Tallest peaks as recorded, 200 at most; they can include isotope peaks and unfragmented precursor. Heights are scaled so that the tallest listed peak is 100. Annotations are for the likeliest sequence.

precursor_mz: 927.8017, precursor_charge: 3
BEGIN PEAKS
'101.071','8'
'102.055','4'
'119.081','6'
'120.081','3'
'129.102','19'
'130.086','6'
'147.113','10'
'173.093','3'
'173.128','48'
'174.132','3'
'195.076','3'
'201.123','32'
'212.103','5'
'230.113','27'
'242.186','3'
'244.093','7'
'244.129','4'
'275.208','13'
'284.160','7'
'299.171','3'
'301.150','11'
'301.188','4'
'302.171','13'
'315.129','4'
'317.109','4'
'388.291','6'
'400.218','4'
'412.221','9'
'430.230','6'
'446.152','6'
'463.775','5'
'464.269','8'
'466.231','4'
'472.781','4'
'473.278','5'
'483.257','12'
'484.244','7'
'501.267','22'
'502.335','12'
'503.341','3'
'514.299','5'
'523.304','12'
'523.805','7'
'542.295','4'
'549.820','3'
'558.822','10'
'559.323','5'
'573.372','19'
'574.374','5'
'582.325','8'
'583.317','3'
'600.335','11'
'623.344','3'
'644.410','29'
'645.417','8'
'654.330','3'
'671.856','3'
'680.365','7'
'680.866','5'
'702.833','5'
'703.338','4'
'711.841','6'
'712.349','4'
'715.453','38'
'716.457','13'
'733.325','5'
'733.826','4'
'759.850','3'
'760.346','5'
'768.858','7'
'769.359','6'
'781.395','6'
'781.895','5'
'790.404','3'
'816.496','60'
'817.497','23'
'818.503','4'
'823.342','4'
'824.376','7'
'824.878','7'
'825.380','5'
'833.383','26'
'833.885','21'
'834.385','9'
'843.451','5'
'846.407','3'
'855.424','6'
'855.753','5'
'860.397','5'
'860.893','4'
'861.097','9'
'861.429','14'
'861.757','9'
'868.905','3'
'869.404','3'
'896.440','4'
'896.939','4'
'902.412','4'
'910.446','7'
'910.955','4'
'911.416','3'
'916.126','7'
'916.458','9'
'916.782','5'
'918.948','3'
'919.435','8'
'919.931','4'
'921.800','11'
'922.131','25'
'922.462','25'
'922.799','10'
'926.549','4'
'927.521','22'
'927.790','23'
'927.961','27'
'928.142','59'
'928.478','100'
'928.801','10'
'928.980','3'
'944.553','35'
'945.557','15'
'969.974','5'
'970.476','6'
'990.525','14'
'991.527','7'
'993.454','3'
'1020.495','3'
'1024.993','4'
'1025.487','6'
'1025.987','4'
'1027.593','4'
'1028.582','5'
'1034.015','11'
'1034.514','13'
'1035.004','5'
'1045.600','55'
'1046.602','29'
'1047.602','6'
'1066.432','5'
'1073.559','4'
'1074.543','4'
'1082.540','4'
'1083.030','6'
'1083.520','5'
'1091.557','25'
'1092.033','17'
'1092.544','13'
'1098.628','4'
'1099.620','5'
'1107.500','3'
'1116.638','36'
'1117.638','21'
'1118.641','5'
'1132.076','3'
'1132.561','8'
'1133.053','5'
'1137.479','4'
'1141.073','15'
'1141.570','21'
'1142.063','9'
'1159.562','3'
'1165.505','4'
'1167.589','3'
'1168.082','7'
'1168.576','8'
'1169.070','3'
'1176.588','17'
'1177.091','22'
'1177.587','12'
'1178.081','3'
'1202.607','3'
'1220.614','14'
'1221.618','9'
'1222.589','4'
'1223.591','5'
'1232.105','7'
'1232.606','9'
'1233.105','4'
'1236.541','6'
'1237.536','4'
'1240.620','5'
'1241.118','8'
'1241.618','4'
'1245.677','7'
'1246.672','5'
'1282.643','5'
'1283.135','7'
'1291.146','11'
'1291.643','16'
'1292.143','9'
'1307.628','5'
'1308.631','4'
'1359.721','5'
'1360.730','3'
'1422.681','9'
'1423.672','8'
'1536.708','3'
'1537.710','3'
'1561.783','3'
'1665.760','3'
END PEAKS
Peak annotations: y1 at 147.113, y2 at 275.208, y3 at 388.291, y4 at 502.335, y5 at 573.372, y6 at 644.410, y7 at 715.453, y8 at 816.496, y9 at 944.553, y9^2 at 472.781, y10 at 1045.600, y10^2 at 523.304, y11 at 1116.638, y11^2 at 558.822, y12 at 1245.677, y12^2 at 623.344, y13 at 1359.721, y13^2 at 680.365, y15 at 1561.783, y15^2 at 781.395, y17^2 at 896.440, y18^2 at 969.974, y19^2 at 1034.015, y21^2 at 1141.073, y22^2 at 1176.588, y23^2 at 1240.620, y24^2 at 1291.146, y24^3 at 861.097, b2 at 201.123, b3 at 302.171, b4 at 430.230, b5 at 501.267, b6 at 600.335, b8 at 843.451, b9 at 990.525, b11 at 1220.614, b12^2 at 654.330, b13 at 1422.681, b13^2 at 711.841, b14 at 1536.708, b14^2 at 768.858, b15 at 1665.760, b15^2 at 833.383, b16^2 at 868.905, y1-H2O at 129.102, y1-NH3 at 130.086, y9-H2O^2 at 463.775, y9-NH3^2 at 464.269, y10-H2O at 1027.593, y10-NH3 at 1028.582, y10-H2O^2 at 514.299, y11-H2O at 1098.628, y11-NH3 at 1099.620, y11-H2O^2 at 549.820, y13-NH3^2 at 671.856, y21-NH3^2 at 1132.561, y22-H2O^2 at 1167.589, y22-NH3^2 at 1168.082, y23-NH3^2 at 1232.105, b3-H2O at 284.160, b4-H2O at 412.221, b5-H2O at 483.257, b5-NH3 at 484.244, b6-H2O at 582.325, b10-H2O at 1073.559, b10-NH3 at 1074.543, b11-H2O at 1202.607, b13-H2O^2 at 702.833, b14-NH3^2 at 760.346, b15-H2O^2 at 824.376, b16-NH3^2 at 860.397, a2 at 173.128, prec-H2O^3 at 921.800, prec-NH3^3 at 922.131, int AT at 173.093, int TQ-H2O at 212.103, int TQ at 230.113, int LK at 242.186, int NE at 244.093, int DK at 244.129, int QAV at 299.171, int TQA at 301.150, int NEA at 315.129, int SDN at 317.109, int TQAV at 400.218, int ESDN at 446.152, immonium Q at 101.071, immonium E at 102.055, immonium F at 120.081, a2 isotope at 174.132, y4 isotope at 503.341, y10^2 isotope at 523.805, y11^2 isotope at 559.323, y5 isotope at 574.374, y6 isotope at 645.417, y13^2 isotope at 680.866, b13-H2O^2 isotope at 703.338, b13^2 isotope at 712.349, y7 isotope at 716.457, b14^2 isotope at 769.359, y15^2 isotope at 781.895, y8 isotope at 817.497, y8 2nd isotope at 818.503, b15-H2O^2 isotope at 824.878, b15-H2O^2 2nd isotope at 825.380, b15^2 isotope at 833.885, b15^2 2nd isotope at 834.385, b16-NH3^2 isotope at 860.893, y24^3 isotope at 861.429, y24^3 2nd isotope at 861.757, b16^2 isotope at 869.404, y17^2 isotope at 896.939, prec-NH3^3 isotope at 922.462, prec-NH3^3 2nd isotope at 922.799, y9 isotope at 945.557, y18^2 isotope at 970.476, b9 isotope at 991.527, y19^2 isotope at 1034.514, y10 isotope at 1046.602, y10 2nd isotope at 1047.602, y11 isotope at 1117.638, y11 2nd isotope at 1118.641, y21^2 isotope at 1141.570, y21^2 2nd isotope at 1142.063, y22-NH3^2 isotope at 1168.576, y22-NH3^2 2nd isotope at 1169.070, y22^2 isotope at 1177.091, y22^2 2nd isotope at 1177.587, y22^2 3rd isotope at 1178.081, b11 isotope at 1221.618, y23-NH3^2 isotope at 1232.606, y23-NH3^2 2nd isotope at 1233.105, y23^2 isotope at 1241.118, y23^2 2nd isotope at 1241.618, y12 isotope at 1246.672, y24^2 isotope at 1291.643, y24^2 2nd isotope at 1292.143, y13 isotope at 1360.730, b13 isotope at 1423.672, b14 isotope at 1537.710
First choice: SLTQAVDKFTESDNEATQTAAANLKK, 99%
Elemental formula: C117H193N33O45; Calculated mass: 2780.3828 Da; Share of listed intensity explained: 73%; Bonds covered: 23 of 25; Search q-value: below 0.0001; Protein: Redoxin domain protein (Amuc_2173, B2UPV2); Location: 298-323; Taxon: Akkermansia muciniphila; Stretches of unproven order: S1-L2, T10-E11

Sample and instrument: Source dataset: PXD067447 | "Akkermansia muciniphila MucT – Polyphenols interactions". The sample material stems from Akkermansia muciniphila ATCC BAA-835. Recorded for this sample: strain: MucT (ATCC BAA-835); material: cells; medium: basal medium; treatment: vehicle control; time: 21 h. The protease used was trypsin. MS2 spectra: HCD, acquired on Orbitrap Exploris 480.